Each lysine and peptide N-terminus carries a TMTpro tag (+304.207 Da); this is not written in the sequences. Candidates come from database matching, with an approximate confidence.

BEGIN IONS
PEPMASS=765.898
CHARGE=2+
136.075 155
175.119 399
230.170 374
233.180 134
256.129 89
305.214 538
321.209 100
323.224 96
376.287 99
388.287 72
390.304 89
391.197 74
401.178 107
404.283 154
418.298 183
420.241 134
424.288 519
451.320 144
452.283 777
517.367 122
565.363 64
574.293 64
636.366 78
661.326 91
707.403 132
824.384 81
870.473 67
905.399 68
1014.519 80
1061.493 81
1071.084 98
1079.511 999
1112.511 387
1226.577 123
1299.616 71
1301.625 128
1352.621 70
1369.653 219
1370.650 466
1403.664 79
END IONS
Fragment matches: y1 at 175.12, y5 at 574.29, y6 at 661.33, y7 at 824.38, y10 at 1079.51, b1 at 452.28, b3 at 636.37, b4 at 707.40, b5 at 870.47, b7 at 1014.52, y3-17 at 401.18, y10-18 at 1061.49, a1 at 424.29, internal PSA at 256.13, imm. Y at 136.08, intact tag at 305.21
Match: FPSAYSGVNER (prob. 99%)
Formula: C62[13C]7H104N16[15N]2O21
Theoretical neutral mass: 1529.7799 Da
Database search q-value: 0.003
Measured neutral mass: 1529.781 Da

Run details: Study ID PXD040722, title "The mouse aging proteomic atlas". Organism of origin: Mus musculus. Recorded for this sample: strain: C57BL/6J; genotype: wild type; mixed in run: ages 6, 15, 24 and 30 months. Enzymatic digestion was performed using trypsin. Analysis was carried out on Orbitrap Fusion Lumos.